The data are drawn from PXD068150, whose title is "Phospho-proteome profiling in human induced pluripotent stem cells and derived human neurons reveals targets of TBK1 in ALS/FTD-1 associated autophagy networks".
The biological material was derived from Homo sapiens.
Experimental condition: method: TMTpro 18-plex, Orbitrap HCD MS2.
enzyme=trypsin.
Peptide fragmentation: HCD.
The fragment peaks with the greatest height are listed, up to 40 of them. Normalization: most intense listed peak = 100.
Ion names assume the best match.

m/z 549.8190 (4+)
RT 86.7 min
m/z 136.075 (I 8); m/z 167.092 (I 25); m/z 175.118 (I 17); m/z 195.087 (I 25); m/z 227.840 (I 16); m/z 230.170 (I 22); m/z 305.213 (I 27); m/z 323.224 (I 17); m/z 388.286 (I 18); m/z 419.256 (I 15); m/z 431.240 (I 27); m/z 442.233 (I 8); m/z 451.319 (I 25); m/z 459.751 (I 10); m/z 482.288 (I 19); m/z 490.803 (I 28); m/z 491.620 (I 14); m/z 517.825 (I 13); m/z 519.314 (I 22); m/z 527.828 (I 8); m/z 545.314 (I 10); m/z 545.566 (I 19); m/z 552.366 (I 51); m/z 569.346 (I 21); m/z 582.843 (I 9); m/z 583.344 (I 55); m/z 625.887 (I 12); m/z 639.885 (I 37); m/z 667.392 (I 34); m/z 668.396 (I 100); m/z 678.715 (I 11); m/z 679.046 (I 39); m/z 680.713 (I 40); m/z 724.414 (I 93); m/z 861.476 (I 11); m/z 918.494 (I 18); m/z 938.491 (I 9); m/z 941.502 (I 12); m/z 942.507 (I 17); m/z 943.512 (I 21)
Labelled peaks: y1 (451.319), y2 (552.366), y3 (667.392), y4 (724.414), y5 (861.476), y5(2+) (431.240), y6 (918.494), y6(2+) (459.751), b1 (419.256), b3(2+) (490.803), b4(2+) (519.314), b5(2+) (583.344), b6(2+) (639.885), b7(2+) (668.396), b8(3+) (491.620), b3-NH3(2+) (482.288), p-H2O(4+) (545.314), p-NH3(4+) (545.566), int(GH-CO) (167.092), int(GH) (195.087), tag ion (305.213)
ID: [+304.2071]-NEK[+304.2071]GQLGHGDTK[+304.2071]
Posterior probability: 99%
Mods: a TMTpro tag on the N-terminus, a TMTpro tag on K3 and a TMTpro tag on K12
Chemical formula: C76[13C]21H161N21[15N]6O29
Source protein: Protein RCC2 (RCC2, Q9P258)
Location: 177-188
Precursor neutral mass: 2195.247 Da